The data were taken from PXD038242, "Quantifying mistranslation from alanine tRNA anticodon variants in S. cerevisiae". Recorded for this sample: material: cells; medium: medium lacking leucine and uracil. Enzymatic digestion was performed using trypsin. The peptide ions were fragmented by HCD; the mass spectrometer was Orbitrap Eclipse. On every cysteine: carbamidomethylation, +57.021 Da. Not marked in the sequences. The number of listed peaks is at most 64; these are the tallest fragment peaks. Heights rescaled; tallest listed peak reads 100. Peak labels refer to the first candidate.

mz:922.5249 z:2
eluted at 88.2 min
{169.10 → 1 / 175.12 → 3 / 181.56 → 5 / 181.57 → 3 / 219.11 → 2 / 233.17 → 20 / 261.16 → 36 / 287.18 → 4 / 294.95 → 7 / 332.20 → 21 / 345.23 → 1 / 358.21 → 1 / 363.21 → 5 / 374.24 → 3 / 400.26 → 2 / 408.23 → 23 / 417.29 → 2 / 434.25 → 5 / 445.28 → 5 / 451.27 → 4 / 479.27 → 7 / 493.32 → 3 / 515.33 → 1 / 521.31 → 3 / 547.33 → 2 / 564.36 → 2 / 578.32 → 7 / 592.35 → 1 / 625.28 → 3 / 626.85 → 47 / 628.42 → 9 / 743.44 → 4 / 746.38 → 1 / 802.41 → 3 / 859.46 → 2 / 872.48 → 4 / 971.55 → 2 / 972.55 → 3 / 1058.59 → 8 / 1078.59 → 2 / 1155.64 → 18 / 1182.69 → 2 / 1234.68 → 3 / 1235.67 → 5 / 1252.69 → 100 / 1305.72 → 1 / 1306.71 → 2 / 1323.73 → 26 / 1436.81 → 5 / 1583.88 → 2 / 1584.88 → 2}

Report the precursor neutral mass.
The calculation (m/z − 1.00728) × 2 returns 1843.035 Da.

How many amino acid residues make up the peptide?
15 amino acid residues.

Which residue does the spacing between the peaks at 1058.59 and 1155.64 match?
Taking the difference yields 97.05, in agreement with proline (P), residue mass 97.05.

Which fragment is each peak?
  175.12 y1
  345.23 y2
  515.33 y3
  628.42 y4
  743.44 y5
  872.48 y6
  971.55 y7
  1058.59 y8
  1155.64 y9
  578.32 y9²⁺
  1252.69 y10
  626.85 y10²⁺
  1323.73 y11
  1436.81 y12
  1583.88 y13
  261.16 b2
  408.23 b3
  521.31 b4
  592.35 b5
  972.55 b9
  1234.68 y10-H2O
  1235.67 y10-NH3
  1305.72 y11-H2O
  1306.71 y11-NH3
  233.17 a2
  493.32 a4
  564.36 a5
  169.10 internal AP
  332.20 internal FIA
  374.24 internal LFI
  445.28 internal LFIA
  625.28 internal PPSVED
  1584.88 y13 isotope

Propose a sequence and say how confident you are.
FLFIAPPSVEDLK[Acetyl]K[Acetyl]R
Confidence in the match: 90%

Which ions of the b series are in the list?
b2, b3, b4, b5 and b9.

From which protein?
Guanylate kinase (GUK1, P15454), residues 118 to 132.

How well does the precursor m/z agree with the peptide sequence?
Compared with the calculated m/z (922.5195), the error amounts to +5.9 ppm.

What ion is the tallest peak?
The ion at m/z 1252.69 is y10, corresponding to the last 10 residues (PPSVEDLKKR), charge 1+.